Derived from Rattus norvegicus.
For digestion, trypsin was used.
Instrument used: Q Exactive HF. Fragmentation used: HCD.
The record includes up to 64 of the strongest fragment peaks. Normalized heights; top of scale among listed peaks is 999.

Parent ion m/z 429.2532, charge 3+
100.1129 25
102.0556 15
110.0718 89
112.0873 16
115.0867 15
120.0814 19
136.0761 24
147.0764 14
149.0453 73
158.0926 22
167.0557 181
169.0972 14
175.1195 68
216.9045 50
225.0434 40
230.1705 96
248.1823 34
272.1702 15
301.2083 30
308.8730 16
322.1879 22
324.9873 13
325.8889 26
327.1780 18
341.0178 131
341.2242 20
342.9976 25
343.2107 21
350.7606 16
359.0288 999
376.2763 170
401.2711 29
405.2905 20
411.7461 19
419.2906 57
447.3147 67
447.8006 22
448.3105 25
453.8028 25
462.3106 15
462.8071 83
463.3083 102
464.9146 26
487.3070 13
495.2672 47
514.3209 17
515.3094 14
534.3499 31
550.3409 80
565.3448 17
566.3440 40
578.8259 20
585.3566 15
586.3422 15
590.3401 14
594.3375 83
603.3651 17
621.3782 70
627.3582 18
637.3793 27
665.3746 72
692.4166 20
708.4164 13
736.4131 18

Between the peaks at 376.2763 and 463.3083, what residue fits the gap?
Observed difference: 87.0320. Matching residue: serine (S). Residue mass: 87.0320.

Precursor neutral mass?
1284.738 Da, which is the difference m/z − 1.00728 multiplied by 3.

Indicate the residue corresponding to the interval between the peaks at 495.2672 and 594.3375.
The step is 99.0703; valine (V) has residue mass 99.0684 and matches it.

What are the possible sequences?
[+42.0106]-AGRPAVAASSK[+229.1629]
Confidence in the match: 99%

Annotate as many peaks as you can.
y1 (376.2763) | y2 (463.3083) | tag ion (230.1705) | b6 (594.3375) | y3 (550.3409) | b7 (665.3746) | y4 (621.3782) | b5 (495.2672) | a6 (566.3440) | a7 (637.3793) | y5 (692.4166) | b3 (327.1780) | b8 (736.4131) | y4-H2O (603.3651) | R-NH3 immonium (112.0873) | a8 (708.4164)

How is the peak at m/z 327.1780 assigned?
Identity of m/z 327.1780: b3 - the first 3 residues (AGR), charge 1+.

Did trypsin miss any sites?
None present.

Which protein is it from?
Cytochrome b-c1 complex subunit 7 (Uqcrb, K3W4V0), residues 2 to 12.

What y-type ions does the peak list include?
y1, y2, y3, y4 and y5.